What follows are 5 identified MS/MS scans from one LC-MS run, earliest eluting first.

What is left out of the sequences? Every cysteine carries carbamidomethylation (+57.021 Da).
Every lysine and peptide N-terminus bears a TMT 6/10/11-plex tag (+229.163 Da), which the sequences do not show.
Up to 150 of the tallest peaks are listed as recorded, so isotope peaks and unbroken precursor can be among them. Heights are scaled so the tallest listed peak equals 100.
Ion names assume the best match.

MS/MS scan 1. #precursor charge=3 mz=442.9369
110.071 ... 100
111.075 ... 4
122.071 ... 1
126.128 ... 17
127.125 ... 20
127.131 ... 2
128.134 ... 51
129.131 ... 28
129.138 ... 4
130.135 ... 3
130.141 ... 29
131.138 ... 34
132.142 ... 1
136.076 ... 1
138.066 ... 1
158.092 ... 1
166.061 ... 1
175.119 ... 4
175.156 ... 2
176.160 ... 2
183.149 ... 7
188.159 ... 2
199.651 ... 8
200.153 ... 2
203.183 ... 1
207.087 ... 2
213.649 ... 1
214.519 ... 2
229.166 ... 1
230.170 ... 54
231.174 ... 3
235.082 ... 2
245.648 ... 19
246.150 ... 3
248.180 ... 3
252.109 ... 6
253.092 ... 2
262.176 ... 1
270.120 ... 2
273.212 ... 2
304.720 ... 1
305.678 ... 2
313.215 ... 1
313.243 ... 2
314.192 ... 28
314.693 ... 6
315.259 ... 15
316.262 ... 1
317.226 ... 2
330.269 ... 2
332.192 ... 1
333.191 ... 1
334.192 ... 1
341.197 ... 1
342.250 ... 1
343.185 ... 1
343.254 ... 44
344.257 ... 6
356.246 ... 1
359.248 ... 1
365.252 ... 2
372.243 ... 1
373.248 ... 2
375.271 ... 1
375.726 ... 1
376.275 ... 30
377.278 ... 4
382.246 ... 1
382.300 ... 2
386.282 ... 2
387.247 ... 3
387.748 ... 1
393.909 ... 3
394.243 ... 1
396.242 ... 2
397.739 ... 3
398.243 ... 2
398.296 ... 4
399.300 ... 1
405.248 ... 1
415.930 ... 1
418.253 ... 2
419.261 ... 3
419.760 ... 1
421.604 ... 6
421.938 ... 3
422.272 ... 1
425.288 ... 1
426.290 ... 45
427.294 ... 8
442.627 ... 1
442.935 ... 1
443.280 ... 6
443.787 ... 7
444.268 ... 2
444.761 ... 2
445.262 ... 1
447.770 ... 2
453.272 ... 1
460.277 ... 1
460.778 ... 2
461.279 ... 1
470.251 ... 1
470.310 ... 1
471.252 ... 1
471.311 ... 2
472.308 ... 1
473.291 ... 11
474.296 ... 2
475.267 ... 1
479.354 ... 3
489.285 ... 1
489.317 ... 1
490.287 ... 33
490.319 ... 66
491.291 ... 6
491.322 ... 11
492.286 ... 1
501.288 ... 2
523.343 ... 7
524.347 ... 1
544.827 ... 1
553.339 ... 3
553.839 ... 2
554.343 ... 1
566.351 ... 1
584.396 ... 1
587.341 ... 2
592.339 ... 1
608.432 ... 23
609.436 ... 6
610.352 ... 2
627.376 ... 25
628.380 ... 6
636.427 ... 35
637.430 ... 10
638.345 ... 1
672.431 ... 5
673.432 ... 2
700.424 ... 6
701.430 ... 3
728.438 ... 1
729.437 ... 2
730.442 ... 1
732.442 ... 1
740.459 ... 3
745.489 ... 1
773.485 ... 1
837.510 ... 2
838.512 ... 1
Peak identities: 110.071 imm H, 111.075 imm H isotope, 126.128 tag reporter, 127.125 tag reporter, 127.131 tag reporter, 128.134 tag reporter, 129.131 tag reporter, 129.138 tag reporter, 130.135 tag reporter, 130.141 tag reporter, 131.138 tag reporter, 132.142 tag reporter isotope, 230.170 cleaved tag, 231.174 cleaved tag isotope, 252.109 internal HN, 305.678 y3-NH3 2+, 314.192 y3 2+, 314.693 y3 2+ isotope, 315.259 a1, 316.262 a1 isotope, 343.254 b1, 344.257 b1 isotope, 359.248 y1-NH3, 376.275 y1, 377.278 y1 isotope, 419.261 y5 2+, 419.760 y5 2+ isotope, 421.604 prec-CH4SO 3+, 421.938 prec-CH4SO 3+ isotope, 422.272 prec-CH4SO 3+ 2nd isotope, 426.290 b2-CH4SO, 427.294 b2-CH4SO isotope, 442.935 prec 3+, 472.308 y2-H2O, 473.291 y2-NH3, 474.296 y2-NH3 isotope, 490.287 b2, 490.319 y2, 491.291 b2 isotope, 491.322 y2 isotope, 523.343 b3-CH4SO, 524.347 b3-CH4SO isotope, 587.341 b3, 610.352 y3-NH3, 627.376 y3, 628.380 y3 isotope, 636.427 b4-CH4SO, 637.430 b4-CH4SO isotope, 672.431 a4, 673.432 a4 isotope, 700.424 b4, 701.430 b4 isotope, 740.459 y4, 773.485 b5-CH4SO, 837.510 y5, 838.512 y5 isotope
ID: LM(+15.99)PLHNK (99%)

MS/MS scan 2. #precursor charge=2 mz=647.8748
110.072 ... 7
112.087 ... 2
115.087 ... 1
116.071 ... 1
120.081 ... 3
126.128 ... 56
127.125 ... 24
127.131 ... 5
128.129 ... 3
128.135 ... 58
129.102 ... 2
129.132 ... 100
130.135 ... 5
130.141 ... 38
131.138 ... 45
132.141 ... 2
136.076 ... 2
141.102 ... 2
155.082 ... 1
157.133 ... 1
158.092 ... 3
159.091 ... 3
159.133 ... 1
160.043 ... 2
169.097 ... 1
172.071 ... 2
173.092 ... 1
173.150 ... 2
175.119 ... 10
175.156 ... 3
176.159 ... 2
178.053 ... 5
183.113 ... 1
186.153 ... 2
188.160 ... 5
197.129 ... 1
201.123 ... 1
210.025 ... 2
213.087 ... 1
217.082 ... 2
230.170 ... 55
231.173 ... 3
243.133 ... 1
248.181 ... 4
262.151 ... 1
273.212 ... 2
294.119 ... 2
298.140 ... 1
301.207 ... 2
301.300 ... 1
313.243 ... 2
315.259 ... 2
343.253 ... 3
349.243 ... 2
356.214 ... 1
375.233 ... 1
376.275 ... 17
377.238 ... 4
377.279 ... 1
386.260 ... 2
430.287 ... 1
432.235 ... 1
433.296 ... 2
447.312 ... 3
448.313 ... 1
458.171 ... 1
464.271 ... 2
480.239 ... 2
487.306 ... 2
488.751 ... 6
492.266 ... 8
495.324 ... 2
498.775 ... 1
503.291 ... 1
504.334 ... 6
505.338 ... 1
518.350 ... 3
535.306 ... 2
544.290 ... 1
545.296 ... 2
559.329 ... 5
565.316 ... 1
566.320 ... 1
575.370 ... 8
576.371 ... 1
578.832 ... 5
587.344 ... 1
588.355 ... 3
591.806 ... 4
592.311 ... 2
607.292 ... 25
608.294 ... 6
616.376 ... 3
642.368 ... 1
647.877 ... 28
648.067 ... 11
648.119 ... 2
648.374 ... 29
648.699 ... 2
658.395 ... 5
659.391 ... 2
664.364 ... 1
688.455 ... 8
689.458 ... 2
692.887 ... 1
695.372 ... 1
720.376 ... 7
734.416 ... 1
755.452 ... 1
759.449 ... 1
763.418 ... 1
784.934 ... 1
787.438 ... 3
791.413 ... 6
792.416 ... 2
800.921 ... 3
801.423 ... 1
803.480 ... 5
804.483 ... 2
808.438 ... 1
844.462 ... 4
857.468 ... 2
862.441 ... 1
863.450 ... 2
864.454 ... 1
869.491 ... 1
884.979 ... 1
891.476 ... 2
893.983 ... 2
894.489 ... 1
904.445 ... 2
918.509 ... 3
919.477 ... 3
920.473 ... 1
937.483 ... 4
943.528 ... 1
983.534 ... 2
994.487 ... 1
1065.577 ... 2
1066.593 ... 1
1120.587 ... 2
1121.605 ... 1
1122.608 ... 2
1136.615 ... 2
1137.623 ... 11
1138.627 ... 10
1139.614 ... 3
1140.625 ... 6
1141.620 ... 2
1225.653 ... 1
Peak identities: 120.081 imm F, 126.128 tag reporter, 127.125 tag reporter, 127.131 tag reporter, 128.129 tag reporter, 128.135 tag reporter, 129.132 tag reporter, 130.135 tag reporter, 130.141 tag reporter, 131.138 tag reporter, 132.141 tag reporter isotope, 230.170 cleaved tag, 231.173 cleaved tag isotope, 349.243 a1, 376.275 y1, 377.238 b1, 377.279 y1 isotope, 464.271 a2, 487.306 y2-NH3, 492.266 b2, 504.334 y2, 505.338 y2 isotope, 575.370 y3, 576.371 y3 isotope, 607.292 b3, 608.294 b3 isotope, 647.877 prec 2+, 648.374 prec 2+ isotope, 688.455 y4, 689.458 y4 isotope, 720.376 b4, 763.418 a5, 791.413 b5, 792.416 b5 isotope, 803.480 y5, 804.483 y5 isotope, 891.476 a6, 918.509 y6, 919.477 b6, 920.473 b6 isotope
ID: FDDIAQK (99%)

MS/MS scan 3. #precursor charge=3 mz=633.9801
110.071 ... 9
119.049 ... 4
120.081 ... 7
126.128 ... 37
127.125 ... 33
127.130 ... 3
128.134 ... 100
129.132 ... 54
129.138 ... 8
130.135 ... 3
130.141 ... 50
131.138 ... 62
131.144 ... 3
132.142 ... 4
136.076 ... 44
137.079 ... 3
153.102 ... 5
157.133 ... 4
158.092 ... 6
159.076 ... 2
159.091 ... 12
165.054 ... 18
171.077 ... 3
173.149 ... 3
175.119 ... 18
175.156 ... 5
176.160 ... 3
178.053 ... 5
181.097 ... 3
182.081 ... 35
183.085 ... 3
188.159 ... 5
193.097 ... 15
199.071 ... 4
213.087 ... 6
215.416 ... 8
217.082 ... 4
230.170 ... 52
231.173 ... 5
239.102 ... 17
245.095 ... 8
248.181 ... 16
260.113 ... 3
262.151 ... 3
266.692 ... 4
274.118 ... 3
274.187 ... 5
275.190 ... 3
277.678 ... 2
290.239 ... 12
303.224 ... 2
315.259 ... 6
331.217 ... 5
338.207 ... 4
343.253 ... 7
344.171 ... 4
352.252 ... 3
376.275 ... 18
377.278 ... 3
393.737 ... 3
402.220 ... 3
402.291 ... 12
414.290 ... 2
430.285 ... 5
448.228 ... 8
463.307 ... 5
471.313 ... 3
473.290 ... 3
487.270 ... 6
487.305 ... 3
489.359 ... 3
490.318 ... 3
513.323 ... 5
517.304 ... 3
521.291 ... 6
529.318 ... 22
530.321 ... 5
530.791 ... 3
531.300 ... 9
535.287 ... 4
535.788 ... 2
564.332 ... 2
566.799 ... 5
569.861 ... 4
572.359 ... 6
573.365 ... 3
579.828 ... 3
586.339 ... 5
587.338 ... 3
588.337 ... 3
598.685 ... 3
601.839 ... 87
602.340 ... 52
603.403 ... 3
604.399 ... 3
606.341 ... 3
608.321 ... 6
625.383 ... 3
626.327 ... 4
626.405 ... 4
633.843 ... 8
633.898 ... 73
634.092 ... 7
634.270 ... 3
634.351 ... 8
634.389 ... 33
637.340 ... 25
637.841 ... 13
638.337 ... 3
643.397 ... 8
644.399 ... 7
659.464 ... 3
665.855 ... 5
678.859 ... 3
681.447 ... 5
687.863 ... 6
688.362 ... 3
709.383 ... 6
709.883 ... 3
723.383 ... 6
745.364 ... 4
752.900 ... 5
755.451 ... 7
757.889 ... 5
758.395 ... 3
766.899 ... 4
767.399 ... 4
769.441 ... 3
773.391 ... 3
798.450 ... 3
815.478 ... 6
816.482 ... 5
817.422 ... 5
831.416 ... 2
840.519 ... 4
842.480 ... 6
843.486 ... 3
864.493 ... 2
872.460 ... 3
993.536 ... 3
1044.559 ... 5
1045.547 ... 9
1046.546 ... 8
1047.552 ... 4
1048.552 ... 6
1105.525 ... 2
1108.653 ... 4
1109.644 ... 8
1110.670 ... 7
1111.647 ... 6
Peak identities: 120.081 imm F, 126.128 tag reporter, 127.125 tag reporter, 127.130 tag reporter, 128.134 tag reporter, 129.132 tag reporter, 129.138 tag reporter, 130.135 tag reporter, 130.141 tag reporter, 131.138 tag reporter, 131.144 tag reporter, 132.142 tag reporter isotope, 136.076 imm Y, 137.079 imm Y isotope, 182.081 y1, 183.085 y1 isotope, 230.170 cleaved tag, 231.173 cleaved tag isotope, 239.102 y2, 315.259 a1, 343.253 b1, 393.737 b5 2+, 414.290 b2, 529.318 b3, 530.321 b3 isotope, 531.300 b7 2+, 579.828 b8 2+, 637.340 b9 2+, 637.841 b9 2+ isotope, 638.337 b9 2+ 2nd isotope, 678.859 b10-H2O 2+, 687.863 b10 2+, 688.362 b10 2+ isotope, 723.383 b11 2+, 757.889 b12-H2O 2+, 758.395 b12-H2O 2+ isotope, 766.899 b12 2+, 767.399 b12 2+ isotope, 769.441 b5-NH3, 831.416 b13 2+, 1044.559 b7-NH3
ID: LADTRFQPDTASEGY (99%)

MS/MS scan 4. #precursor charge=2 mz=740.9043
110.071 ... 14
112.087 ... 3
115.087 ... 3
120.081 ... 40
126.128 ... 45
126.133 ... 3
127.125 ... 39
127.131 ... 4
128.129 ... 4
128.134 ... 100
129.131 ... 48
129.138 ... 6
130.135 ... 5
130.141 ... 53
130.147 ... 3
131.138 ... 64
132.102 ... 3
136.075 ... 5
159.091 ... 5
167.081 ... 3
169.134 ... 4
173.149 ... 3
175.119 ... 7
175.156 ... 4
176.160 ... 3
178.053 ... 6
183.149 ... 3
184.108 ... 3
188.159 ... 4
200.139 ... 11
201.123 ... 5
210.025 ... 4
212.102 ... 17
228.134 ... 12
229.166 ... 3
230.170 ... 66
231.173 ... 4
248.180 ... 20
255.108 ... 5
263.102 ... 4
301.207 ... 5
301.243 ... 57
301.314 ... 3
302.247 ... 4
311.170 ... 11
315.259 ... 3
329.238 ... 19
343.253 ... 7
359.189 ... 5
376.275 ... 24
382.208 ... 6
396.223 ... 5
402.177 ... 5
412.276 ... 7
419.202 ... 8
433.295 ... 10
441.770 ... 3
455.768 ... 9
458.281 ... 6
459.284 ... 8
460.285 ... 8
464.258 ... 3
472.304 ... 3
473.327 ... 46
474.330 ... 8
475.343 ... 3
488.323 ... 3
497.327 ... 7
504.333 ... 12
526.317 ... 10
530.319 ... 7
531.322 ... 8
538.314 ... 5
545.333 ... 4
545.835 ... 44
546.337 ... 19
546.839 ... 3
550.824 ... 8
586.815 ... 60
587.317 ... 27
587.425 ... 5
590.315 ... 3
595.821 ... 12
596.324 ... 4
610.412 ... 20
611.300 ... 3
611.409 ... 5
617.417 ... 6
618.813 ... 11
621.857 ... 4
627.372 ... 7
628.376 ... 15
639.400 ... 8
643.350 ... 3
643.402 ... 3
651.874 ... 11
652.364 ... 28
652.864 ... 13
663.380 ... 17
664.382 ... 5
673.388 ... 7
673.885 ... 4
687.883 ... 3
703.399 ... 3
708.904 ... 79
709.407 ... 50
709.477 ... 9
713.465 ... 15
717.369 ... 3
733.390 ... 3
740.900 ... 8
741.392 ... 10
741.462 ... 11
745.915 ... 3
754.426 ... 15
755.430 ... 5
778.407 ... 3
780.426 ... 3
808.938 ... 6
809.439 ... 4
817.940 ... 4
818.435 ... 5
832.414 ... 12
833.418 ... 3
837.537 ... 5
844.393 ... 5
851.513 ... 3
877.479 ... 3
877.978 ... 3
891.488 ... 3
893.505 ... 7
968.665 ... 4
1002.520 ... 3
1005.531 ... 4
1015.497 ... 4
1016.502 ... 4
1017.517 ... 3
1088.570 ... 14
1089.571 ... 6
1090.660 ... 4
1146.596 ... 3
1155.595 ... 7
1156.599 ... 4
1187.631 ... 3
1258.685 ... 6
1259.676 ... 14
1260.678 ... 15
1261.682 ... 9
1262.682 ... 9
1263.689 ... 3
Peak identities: 112.087 imm R-NH3, 120.081 imm F, 126.128 tag reporter, 126.133 tag reporter, 127.125 tag reporter, 127.131 tag reporter, 128.129 tag reporter, 128.134 tag reporter, 129.131 tag reporter, 129.138 tag reporter, 130.135 tag reporter, 130.141 tag reporter, 130.147 tag reporter, 131.138 tag reporter, 132.102 y1, 230.170 cleaved tag, 231.173 cleaved tag isotope, 301.243 a1, 302.247 a1 isotope, 329.238 b1, 412.276 b2-CH4SO, 526.317 b3-CH4SO, 590.315 b3, 618.813 b8 2+, 639.400 b4-CH4SO, 663.380 y5, 664.382 y5 isotope, 703.399 b4, 708.904 prec-CH4SO 2+, 709.407 prec-CH4SO 2+ isotope, 740.900 prec 2+, 754.426 b5-CH4SO, 755.430 b5-CH4SO isotope, 778.407 y6, 891.488 y7, 1005.531 y8, 1088.570 y9-CH4SO, 1089.571 y9-CH4SO isotope
ID: VM(+15.99)NLDRFDLL (90%)
Apparently also in the isolation window: APVIVQFSNGGASFIAGK [z=3] - 376.275 y1, 433.295 y2, 497.327 b3, 504.333 y3, 610.412 b4, 617.417 y4, 709.477 b5, 837.537 b6, 851.513 y6

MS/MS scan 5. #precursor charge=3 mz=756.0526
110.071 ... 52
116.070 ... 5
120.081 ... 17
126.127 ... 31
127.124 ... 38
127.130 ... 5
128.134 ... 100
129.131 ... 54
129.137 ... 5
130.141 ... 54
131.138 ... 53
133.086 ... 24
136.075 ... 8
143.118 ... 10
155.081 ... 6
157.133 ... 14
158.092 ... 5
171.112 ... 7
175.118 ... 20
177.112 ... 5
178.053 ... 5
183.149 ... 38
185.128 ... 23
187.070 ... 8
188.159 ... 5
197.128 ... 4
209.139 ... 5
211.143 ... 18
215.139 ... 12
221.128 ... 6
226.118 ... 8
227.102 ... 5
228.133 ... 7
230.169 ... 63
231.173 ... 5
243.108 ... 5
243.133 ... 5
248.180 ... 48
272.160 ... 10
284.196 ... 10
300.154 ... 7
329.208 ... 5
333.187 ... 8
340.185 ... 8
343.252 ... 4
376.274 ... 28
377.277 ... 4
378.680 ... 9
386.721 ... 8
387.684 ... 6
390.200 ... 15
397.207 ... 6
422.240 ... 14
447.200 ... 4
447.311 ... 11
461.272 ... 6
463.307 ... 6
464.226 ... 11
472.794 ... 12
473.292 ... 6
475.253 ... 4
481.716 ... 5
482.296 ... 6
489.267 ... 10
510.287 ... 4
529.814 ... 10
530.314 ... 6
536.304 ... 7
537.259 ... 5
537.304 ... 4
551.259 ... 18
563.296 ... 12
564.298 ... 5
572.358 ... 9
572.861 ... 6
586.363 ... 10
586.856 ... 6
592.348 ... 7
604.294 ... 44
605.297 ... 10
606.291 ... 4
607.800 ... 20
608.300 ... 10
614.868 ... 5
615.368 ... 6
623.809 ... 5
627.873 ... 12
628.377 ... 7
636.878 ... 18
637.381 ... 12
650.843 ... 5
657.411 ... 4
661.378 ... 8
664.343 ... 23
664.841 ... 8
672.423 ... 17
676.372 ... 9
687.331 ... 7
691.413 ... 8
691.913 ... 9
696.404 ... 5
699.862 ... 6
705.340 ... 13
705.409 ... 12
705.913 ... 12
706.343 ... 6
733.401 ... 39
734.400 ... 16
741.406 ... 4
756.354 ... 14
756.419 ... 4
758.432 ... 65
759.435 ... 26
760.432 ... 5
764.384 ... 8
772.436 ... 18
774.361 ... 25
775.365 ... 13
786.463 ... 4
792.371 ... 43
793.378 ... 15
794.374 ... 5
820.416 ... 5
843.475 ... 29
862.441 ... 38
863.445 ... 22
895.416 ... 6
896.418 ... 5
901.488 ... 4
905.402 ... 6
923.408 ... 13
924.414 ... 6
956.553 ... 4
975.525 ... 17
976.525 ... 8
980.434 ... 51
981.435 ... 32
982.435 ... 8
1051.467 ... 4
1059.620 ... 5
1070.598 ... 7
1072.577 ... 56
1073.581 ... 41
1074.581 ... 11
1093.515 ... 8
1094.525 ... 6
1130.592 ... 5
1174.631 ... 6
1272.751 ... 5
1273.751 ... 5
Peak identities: 126.127 tag reporter, 127.124 tag reporter, 127.130 tag reporter, 128.134 tag reporter, 129.131 tag reporter, 129.137 tag reporter, 130.141 tag reporter, 131.138 tag reporter, 158.092 y1-NH3, 175.118 y1, 230.169 cleaved tag, 231.173 cleaved tag isotope, 272.160 internal GLT, 300.154 internal LEG, 333.187 y3, 340.185 internal PLE, 390.200 b1, 397.207 internal PLEG, 447.200 y4-NH3, 461.272 a2, 464.226 y4, 489.267 b2, 510.287 internal PLEGL, 563.296 y5, 564.298 y5 isotope, 604.294 b3, 605.297 b3 isotope, 676.372 y6, 687.331 b4-H2O, 705.340 b4, 706.343 b4 isotope, 733.401 y7, 734.400 y7 isotope, 774.361 b5-H2O, 775.365 b5-H2O isotope, 792.371 b5, 793.378 b5 isotope, 862.441 y8, 863.445 y8 isotope, 895.416 a6, 896.418 a6 isotope, 905.402 b6-H2O, 923.408 b6, 924.414 b6 isotope, 975.525 y9, 976.525 y9 isotope, 980.434 b7, 981.435 b7 isotope, 982.435 b7 2nd isotope, 1072.577 y10, 1073.581 y10 isotope, 1074.581 y10 2nd isotope, 1093.515 b8, 1094.525 b8 isotope
ID: CVDTSMGLTPLEGLVMGTR (99%)

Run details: For digestion, trypsin was used.